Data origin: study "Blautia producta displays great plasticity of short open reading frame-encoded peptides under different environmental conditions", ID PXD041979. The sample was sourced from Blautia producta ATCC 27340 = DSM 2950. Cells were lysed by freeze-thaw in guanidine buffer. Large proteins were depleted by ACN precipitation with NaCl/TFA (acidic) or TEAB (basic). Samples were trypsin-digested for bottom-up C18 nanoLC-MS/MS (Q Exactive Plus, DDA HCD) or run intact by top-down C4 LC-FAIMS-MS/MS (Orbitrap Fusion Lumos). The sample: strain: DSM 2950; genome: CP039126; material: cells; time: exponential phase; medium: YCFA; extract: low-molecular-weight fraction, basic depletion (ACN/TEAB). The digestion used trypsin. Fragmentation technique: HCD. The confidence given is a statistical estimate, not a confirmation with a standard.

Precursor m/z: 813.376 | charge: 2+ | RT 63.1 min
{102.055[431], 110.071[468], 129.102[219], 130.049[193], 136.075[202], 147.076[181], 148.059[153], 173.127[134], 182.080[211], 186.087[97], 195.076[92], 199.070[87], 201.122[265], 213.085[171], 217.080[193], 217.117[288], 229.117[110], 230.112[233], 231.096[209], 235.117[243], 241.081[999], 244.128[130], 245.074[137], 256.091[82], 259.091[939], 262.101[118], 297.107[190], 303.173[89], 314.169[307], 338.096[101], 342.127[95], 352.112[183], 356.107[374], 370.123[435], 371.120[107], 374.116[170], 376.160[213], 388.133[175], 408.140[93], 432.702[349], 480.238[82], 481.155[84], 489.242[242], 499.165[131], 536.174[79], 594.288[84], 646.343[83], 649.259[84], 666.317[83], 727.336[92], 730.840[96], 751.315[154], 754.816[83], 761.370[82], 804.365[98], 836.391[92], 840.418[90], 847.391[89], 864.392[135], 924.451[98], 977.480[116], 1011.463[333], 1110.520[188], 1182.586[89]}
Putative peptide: HPEYSHLLIDGSEE [highly likely, 90%]
Modifications: none
Theoretical neutral mass: 1624.7369 Da
Protein match: N-acetyltransferase (GXM18_06455, A0ABX6J514)
Protein positions: 82-95
Neutral mass: 1624.737 Da
Stretches of unproven order: H1-P2, E3-H6, D10-E13
Annotation: 148.06 (y1) | 536.17 (y5) | 649.26 (y6) | 235.12 (b2) | 751.32 (b6) | 864.39 (b7) | 432.70 (b7²⁺) | 977.48 (b8) | 489.24 (b8²⁺) | 130.05 (y1-H2O) | 259.09 (y2-H2O) | 480.24 (b8-H2O²⁺) | 594.29 (b10-H2O²⁺) | 666.32 (b12-H2O²⁺) | 730.84 (b13-H2O²⁺) | 804.37 (p-H2O²⁺) | 727.34 (internal PEYSHL) | 102.06 (Imm-E) | 110.07 (Imm-H) | 136.08 (Imm-Y)